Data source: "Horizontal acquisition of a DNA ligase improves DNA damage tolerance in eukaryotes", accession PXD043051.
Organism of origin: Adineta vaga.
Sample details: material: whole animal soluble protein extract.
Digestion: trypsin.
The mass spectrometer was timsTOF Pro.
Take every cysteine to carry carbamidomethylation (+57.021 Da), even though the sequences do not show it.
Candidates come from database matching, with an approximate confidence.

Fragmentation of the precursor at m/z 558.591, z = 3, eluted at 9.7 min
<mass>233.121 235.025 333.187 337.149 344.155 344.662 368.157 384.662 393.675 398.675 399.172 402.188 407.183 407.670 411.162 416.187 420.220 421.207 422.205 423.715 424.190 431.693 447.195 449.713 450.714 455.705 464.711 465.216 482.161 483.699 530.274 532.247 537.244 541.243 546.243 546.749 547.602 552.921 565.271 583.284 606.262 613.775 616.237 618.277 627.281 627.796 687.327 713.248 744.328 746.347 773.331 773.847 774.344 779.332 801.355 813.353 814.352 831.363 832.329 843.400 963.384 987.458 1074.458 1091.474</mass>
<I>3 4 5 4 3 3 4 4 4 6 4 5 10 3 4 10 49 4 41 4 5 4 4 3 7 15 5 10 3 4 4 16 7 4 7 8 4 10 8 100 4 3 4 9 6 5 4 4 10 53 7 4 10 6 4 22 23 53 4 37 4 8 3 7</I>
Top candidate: KYEHEGSPYYSSAR
Estimated confidence: confident
Calculated monoisotopic mass: 1672.7481 Da | Matched intensity: 77% | Measured neutral mass: 1672.751 Da | Order not fixed by the main ion series: Y2-E3, H4-E5, S12-R14
Annotated peaks:
mz,ion
333.187,y3
420.220,y4
583.284,y5
746.347,y6
843.400,y7
422.205,y7(2+)
987.458,y9
627.281,y11(2+)
773.331,y13(2+)
421.207,b3
344.155,b5(2+)
744.328,b6
831.363,b7
416.187,b7(2+)
464.711,b8(2+)
1091.474,b9
546.243,b9(2+)
565.271,y5-18
618.277,y11-18(2+)
541.243,b4-17
813.353,b7-18
407.183,b7-18(2+)
407.670,b7-17(2+)
455.705,b8-18(2+)
1074.458,b9-17
537.244,b9-18(2+)
552.921,prec-17(3+)
411.162,HEGS internal
424.190,PYY internal
546.749,b9(2+) iso1
814.352,b7-18 iso1